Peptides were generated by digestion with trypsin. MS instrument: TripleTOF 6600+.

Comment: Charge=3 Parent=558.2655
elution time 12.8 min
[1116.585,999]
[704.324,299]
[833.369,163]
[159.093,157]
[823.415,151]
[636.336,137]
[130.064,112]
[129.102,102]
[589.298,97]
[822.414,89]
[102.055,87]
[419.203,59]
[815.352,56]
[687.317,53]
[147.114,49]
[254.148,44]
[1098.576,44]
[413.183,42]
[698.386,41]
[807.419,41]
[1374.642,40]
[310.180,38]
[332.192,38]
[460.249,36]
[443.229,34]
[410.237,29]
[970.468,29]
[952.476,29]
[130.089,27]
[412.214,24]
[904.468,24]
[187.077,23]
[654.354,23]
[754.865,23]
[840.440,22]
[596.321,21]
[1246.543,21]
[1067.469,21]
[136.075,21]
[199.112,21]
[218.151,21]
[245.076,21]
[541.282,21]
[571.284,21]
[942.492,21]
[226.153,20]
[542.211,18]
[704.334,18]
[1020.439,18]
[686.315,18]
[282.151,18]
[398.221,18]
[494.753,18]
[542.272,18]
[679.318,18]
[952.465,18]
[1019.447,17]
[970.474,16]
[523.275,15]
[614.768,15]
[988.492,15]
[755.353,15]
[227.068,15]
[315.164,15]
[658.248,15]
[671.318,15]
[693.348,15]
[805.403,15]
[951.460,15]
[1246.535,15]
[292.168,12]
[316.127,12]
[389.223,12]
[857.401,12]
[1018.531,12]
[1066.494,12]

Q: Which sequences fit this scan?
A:
1. EGIKPEWEDEQNAK (0.99)

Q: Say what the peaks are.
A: 102.055 a1+, 129.102 y1-H2O+, 147.114 y1+, 159.093 immonium W, 218.151 y2+, 227.068 int(ED-H2O), 245.076 int(ED), 254.148 b5-H2O++, 315.164 y3-NH3+, 332.192 y3+, 410.237 b4-H2O+, 413.183 int(PEW), 443.229 y4-NH3+, 460.249 y4+, 541.282 int(KPEW), 571.284 y5-H2O+, 589.298 y5+, 614.768 y10-NH3++, 636.336 b6-H2O+, 654.354 b6+, 686.315 y6-H2O+, 687.317 y11++, 704.324 y6+, 815.352 y7-H2O+, 822.414 b7-H2O+, 833.369 y7+, 951.460 b8-H2O+, 952.465 b8-H2O+ iso1, 1019.447 y8+, 1066.494 b9-H2O+, 1067.469 b9-NH3+

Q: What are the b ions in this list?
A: b6.

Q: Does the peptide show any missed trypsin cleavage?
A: None were missed.

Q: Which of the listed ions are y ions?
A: y1, y2, y3, y4, y5, y6, y7, y8 and y11.

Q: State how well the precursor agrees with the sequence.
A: Since the calculated m/z is 558.2653, the error works out to +0.4 ppm.